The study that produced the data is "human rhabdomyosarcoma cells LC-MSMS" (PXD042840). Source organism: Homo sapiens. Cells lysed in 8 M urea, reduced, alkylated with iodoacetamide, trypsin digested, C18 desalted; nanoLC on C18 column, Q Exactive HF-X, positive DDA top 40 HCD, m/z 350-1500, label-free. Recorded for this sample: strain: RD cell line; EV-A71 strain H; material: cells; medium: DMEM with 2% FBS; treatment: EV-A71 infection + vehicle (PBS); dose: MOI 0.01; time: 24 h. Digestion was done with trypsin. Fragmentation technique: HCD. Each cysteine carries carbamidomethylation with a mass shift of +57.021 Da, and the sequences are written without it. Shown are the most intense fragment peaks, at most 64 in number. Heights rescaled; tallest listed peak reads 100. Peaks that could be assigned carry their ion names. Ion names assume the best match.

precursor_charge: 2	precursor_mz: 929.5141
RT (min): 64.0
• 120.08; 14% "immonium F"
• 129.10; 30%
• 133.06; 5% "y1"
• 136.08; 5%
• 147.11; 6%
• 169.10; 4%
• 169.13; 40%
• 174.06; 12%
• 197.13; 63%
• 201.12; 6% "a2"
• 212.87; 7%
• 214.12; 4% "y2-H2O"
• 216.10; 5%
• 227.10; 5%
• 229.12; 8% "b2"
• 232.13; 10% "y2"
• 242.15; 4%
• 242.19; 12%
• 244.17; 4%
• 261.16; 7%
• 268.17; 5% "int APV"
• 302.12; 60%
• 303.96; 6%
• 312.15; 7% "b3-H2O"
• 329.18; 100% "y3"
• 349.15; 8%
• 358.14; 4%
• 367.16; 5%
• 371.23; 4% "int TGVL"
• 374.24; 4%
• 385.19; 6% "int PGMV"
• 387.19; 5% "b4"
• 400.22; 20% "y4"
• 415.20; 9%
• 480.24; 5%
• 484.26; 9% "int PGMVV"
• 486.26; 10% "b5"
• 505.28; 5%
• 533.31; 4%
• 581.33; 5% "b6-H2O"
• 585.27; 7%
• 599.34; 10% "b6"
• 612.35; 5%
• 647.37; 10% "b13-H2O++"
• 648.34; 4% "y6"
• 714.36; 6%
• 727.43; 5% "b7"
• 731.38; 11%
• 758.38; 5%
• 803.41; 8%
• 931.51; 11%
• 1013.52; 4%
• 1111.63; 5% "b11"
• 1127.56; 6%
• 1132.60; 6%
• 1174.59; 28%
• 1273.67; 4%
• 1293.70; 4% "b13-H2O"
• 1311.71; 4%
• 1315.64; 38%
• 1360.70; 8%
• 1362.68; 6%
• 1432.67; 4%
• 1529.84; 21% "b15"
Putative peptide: VETGVLKPGMVVTFAPVN, 99%
PTMs: none; Elemental formula: C85H140N20O24S; Calculated monoisotopic mass: 1857.0070 Da; Precursor mass error: +3.6 ppm; Bond coverage: 11 of 17; Measured neutral mass: 1857.014 Da; Specificity: one end was not made by the enzyme; Stretches of unproven order: V1-E2, T3-G4, P8-V11, T13-F14